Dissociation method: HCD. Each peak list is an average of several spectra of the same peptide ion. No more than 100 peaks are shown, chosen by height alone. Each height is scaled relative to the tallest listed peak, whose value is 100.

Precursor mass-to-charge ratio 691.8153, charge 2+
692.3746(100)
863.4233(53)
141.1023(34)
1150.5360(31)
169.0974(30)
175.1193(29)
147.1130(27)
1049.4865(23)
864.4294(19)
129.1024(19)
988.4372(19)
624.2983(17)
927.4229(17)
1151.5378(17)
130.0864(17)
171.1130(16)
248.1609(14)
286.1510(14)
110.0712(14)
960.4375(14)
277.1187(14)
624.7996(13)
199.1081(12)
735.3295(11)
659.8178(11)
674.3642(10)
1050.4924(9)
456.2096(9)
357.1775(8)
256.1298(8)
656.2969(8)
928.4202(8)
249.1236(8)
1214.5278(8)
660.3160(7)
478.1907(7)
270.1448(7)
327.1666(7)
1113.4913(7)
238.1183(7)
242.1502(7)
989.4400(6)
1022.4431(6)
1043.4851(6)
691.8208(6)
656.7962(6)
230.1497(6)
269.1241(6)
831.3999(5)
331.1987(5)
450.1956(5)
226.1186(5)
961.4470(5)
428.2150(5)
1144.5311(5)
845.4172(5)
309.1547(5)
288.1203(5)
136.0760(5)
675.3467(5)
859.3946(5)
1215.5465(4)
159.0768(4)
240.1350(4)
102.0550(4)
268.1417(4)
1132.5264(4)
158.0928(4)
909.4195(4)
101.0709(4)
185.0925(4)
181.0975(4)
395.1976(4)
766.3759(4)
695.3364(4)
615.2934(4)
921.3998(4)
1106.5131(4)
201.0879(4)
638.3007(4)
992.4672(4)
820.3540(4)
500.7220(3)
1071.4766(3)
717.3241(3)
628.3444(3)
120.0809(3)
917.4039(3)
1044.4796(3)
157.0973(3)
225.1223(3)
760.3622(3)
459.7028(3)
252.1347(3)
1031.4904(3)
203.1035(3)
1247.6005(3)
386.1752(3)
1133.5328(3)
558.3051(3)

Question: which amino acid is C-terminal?
Lysine, written K.

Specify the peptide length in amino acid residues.
Peptide length = 14 residues.

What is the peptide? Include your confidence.
APTGEPAAAAEM(ox)TK, carrying a sodium ion in place of a proton (+21.982 Da) at an undetermined site
Est. probability: 99%

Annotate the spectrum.
m/z 102.0550: immonium E
m/z 141.1023: a2
m/z 169.0974: b2
m/z 238.1183: int PTG-18
m/z 240.1350: int PAA
m/z 242.1502: a3
m/z 252.1347: b3-18
m/z 256.1298: int PTG
m/z 270.1448: b3
m/z 288.1203: int TGE
m/z 309.1547: b4-18
m/z 327.1666: b4
m/z 428.2150: a5
m/z 456.2096: b5
m/z 624.2983: b7
m/z 656.2969: y13^2
m/z 656.7962: y13^2 13C
m/z 659.8178: prec-64^2
m/z 660.3160: prec-64^2 13C
m/z 691.8208: prec^2
m/z 695.3364: b8
m/z 766.3759: b9
m/z 863.4233: y9-64
m/z 864.4294: y9-64 13C
m/z 909.4195: y9-18
m/z 927.4229: y9
m/z 928.4202: y9 13C
m/z 992.4672: y10-64
m/z 1049.4865: y11-64
m/z 1050.4924: y11-64 13C
m/z 1113.4913: b12
m/z 1150.5360: y12-64
m/z 1151.5378: y12-64 13C
m/z 1214.5278: b13
m/z 1215.5465: b13 13C
m/z 1247.6005: y13-64

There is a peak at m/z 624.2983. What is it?
m/z 624.2983 is b7: the first 7 residues (APTGEPA), charge 1+.